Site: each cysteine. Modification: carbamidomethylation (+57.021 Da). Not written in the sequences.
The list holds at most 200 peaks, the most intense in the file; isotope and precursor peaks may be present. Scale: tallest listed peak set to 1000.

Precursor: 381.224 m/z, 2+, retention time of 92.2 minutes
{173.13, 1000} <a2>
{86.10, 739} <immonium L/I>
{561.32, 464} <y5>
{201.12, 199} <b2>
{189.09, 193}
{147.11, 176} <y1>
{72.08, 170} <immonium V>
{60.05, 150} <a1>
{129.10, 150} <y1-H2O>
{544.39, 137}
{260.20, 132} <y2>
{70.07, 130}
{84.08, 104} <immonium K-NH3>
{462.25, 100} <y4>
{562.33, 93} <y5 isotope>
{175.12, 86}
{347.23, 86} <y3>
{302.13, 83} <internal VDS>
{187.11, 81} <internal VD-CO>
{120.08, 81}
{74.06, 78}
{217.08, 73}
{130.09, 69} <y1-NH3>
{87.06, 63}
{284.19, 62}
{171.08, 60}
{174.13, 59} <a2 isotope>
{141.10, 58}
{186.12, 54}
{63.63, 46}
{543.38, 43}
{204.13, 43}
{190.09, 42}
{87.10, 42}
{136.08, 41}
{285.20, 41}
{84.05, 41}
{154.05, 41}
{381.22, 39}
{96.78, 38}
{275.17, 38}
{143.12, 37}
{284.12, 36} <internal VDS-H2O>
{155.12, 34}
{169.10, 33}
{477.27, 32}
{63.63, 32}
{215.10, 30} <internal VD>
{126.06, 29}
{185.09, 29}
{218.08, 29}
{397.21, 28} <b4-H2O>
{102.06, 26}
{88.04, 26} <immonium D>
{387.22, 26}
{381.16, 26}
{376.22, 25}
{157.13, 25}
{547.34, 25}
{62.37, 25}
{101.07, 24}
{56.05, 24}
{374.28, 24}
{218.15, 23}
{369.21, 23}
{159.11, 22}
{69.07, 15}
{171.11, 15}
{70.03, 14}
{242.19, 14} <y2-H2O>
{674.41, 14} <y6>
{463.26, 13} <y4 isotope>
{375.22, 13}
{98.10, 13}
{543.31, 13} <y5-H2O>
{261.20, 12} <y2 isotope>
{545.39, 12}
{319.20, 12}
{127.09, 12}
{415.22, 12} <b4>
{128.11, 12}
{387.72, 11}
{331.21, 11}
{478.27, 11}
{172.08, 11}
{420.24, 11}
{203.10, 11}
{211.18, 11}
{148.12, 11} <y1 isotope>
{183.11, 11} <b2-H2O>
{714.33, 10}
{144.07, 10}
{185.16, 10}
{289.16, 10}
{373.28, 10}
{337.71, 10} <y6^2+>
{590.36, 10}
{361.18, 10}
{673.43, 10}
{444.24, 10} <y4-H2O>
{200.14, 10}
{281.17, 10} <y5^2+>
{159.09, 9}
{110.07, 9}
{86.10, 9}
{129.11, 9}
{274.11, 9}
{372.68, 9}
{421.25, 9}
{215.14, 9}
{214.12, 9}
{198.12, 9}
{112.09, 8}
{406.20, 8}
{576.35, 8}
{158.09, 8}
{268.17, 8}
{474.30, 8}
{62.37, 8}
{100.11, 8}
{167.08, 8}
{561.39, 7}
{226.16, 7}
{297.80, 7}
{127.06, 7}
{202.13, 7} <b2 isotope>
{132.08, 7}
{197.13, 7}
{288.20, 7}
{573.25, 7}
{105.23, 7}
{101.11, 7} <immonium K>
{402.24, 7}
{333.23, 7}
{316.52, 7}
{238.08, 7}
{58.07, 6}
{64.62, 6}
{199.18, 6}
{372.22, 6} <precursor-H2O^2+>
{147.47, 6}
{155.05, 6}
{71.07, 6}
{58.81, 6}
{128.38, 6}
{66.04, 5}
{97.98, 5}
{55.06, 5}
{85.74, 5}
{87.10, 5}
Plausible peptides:
#1 SLVDSIK [very strong, 99%]
Theoretical neutral mass: 760.4331 Da | Matched intensity: 60% | Backbone bonds with an ion: 6 of 6 | Measured neutral mass: 760.433 Da | Cleavage: one end was not made by the enzyme | Stretches of unproven order: none

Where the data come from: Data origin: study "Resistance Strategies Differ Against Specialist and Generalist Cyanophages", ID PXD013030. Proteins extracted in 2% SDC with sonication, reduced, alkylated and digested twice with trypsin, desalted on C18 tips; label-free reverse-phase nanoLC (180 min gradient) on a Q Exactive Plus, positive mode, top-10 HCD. Sample conditions: organism: Synechococcus; treatment: cyanophage infection. Enzymatic digestion was performed using trypsin. Fragmentation by HCD.